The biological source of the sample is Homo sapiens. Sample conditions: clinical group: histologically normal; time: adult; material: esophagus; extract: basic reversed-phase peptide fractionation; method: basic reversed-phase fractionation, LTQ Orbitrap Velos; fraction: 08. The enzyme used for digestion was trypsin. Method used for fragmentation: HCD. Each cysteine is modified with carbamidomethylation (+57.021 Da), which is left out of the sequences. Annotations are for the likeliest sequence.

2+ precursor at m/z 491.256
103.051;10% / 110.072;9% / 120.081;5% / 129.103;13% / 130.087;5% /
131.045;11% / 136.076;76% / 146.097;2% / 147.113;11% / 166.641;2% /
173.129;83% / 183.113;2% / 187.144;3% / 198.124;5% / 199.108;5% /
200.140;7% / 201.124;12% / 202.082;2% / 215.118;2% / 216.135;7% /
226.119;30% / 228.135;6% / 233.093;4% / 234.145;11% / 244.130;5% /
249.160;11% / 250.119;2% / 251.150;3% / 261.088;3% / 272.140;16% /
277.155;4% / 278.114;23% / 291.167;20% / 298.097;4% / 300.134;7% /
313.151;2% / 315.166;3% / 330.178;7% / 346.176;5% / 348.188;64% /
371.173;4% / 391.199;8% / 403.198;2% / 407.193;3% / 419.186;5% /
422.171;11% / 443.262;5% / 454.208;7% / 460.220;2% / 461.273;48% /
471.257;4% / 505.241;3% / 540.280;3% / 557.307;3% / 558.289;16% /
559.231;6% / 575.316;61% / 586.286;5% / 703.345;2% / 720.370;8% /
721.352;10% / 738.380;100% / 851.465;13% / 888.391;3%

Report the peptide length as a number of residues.
9 residues.

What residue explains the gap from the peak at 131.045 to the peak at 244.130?
That is a gap of 113.085, so it matches leucine or isoleucine (L/I) (residue mass 113.084).

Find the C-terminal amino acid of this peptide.
K = lysine.

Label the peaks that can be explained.
  147.11 y1
  234.15 y2
  291.17 y3
  348.19 y4
  461.27 y5
  575.32 y6
  738.38 y7
  851.47 y8
  131.05 b1
  244.13 b2
  407.19 b3
  129.10 y1-H2O
  130.09 y1-NH3
  330.18 y4-H2O
  443.26 y5-H2O
  557.31 y6-H2O
  558.29 y6-NH3
  720.37 y7-H2O
  721.35 y7-NH3
  226.12 b2-H2O
  103.05 a1
  216.14 a2
  200.14 NL-CO internal
  202.08 GGS internal
  228.14 NL internal
  249.16 LY-CO internal
  250.12 YN-CO internal
  277.16 LY internal
  278.11 YN internal
  315.17 LGGS internal
  391.20 LYN internal
  136.08 imm Y

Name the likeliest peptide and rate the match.
(+43.01)-SLYNLGGSK
How sure: confident, 99%
Next best: none

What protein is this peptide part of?
Keratin, type II cytoskeletal 5 (KRT5, P13647), residues 64 to 72.